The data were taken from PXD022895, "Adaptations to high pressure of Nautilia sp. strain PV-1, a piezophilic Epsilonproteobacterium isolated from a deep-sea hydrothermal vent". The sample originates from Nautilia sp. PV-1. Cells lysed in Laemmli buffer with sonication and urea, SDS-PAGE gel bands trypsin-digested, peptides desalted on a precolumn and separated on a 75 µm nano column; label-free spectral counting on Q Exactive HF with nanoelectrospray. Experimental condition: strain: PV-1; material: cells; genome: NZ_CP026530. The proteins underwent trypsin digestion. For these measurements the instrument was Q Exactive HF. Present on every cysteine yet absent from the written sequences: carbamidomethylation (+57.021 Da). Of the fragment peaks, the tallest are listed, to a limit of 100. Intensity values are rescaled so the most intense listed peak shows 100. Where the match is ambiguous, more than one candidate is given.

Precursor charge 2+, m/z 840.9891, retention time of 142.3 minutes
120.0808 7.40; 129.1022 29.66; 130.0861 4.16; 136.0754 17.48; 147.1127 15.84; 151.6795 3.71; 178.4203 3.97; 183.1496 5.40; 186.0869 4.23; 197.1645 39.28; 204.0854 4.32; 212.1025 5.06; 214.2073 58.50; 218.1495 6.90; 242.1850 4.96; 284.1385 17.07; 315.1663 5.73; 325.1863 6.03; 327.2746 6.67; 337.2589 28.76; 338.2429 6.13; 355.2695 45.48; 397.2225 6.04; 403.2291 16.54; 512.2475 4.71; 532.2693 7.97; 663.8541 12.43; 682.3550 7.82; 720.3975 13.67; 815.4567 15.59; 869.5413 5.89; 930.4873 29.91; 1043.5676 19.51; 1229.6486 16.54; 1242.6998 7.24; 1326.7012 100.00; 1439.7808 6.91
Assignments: {"y1-18": 129.1022, "y1-17": 130.0861, "y1": 147.1127, "int AN": 186.0869, "y2": 218.1495, "b2": 242.1850, "int PW": 284.1385, "y3-17": 315.1663, "a3": 327.2746, "b3-18": 337.2589, "b3-17": 338.2429, "b3": 355.2695, "int LPW": 397.2225, "y4": 403.2291, "int PWID": 512.2475, "y5": 532.2693, "y12^2+": 663.8541, "int PWIDGL": 682.3550, "y13^2+": 720.3975, "y8": 815.4567, "y9": 930.4873, "y10": 1043.5676, "y11": 1229.6486, "y12": 1326.7012, "y13": 1439.7808}
Sequences that fit:
- KLLPWIDGLIEANAK | confident
Modified residues: none
Precursor mass error: +1.5 ppm
Share of listed intensity explained: 73%
Cleavages seen: 10 of 14
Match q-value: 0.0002
Observed mass: 1679.964 Da